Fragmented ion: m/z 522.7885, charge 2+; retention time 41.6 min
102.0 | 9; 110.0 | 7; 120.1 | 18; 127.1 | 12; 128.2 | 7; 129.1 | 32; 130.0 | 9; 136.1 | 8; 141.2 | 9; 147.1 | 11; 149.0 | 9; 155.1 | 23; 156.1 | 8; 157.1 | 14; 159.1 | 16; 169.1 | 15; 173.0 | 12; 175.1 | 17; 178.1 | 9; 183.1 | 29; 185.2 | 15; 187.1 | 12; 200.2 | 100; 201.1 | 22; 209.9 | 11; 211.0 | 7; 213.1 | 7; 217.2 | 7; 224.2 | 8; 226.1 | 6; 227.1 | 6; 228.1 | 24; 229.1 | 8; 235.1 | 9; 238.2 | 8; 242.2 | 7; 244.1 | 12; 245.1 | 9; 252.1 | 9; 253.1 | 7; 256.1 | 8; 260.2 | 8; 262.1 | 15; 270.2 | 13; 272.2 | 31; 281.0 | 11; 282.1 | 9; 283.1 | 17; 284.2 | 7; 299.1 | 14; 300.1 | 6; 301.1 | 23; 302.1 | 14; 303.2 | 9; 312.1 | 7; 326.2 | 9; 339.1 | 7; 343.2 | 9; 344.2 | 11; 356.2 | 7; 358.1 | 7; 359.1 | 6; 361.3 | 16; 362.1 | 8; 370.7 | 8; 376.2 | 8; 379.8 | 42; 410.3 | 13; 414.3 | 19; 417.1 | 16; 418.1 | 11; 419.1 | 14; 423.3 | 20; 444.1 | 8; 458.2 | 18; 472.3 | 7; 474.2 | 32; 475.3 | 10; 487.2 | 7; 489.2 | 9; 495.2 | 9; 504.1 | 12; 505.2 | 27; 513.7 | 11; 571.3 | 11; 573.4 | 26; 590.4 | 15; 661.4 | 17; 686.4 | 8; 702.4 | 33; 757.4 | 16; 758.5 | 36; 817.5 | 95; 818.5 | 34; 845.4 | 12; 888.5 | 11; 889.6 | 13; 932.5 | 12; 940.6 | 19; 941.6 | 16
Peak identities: 175.1: y1 | 262.1: y2 | 361.3: y3 | 474.2: y4 | 573.4: y5 | 702.4: y6 | 817.5: y7 | 228.1: b2 | 343.2: b3 | 472.3: b4 | 571.3: b5 | 157.1: y1-18 | 244.1: y2-18 | 344.2: y3-17 | 326.2: b3-17 | 200.2: a2 | 475.3: y4 13C | 818.5: y7 13C
Call: NLDEVLVSR (99%)
Modifications: none; Elemental formula: C44H77N13O16; Monoisotopic mass: 1043.5611 Da; Precursor error: +1.3 ppm; Explained intensity: 31%; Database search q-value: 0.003

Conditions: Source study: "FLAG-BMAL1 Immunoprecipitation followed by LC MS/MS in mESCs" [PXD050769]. Sample origin: Mus musculus. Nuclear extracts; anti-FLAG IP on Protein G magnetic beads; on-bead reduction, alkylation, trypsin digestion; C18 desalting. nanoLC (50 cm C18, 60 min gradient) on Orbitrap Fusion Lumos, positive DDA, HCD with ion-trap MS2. The peptides result from digestion with trypsin. Fragmentation: HCD. Low-resolution MS/MS; allow 0.5 m/z on fragment masses.